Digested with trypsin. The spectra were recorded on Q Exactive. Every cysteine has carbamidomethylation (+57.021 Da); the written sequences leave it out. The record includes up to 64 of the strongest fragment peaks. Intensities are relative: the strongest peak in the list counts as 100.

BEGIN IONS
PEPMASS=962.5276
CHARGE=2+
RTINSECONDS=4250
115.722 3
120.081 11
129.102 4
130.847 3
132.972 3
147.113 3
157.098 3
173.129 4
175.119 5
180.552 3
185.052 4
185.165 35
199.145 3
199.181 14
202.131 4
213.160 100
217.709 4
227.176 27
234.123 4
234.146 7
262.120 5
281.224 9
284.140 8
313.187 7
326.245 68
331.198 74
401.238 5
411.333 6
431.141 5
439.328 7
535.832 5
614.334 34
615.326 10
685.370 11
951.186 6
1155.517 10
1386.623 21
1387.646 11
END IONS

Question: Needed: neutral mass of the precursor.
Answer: Result 1923.041 Da; calc: (m/z − 1.00728) × 2.

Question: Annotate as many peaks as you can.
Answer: 147.113 y1+; 234.146 y2+; 331.198 y3+; 614.334 y5+; 685.370 y6+; 213.160 b2+; 326.245 b3+; 439.328 b4+; 129.102 y1-H2O+; 313.187 y3-H2O+; 185.165 a2+; 411.333 a4+; 199.181 internal LL-CO; 227.176 internal LL; 284.140 internal PW

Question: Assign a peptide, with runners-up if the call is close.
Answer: VLLLVTDLEQDAPWPSK, 99%

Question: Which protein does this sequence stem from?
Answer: VWFA domain-containing protein (TPE_0044, S5ZJ48, Treponema pedis), residues 133 to 149.

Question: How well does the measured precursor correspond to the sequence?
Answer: Calculated m/z: 962.5249; error: +2.8 ppm.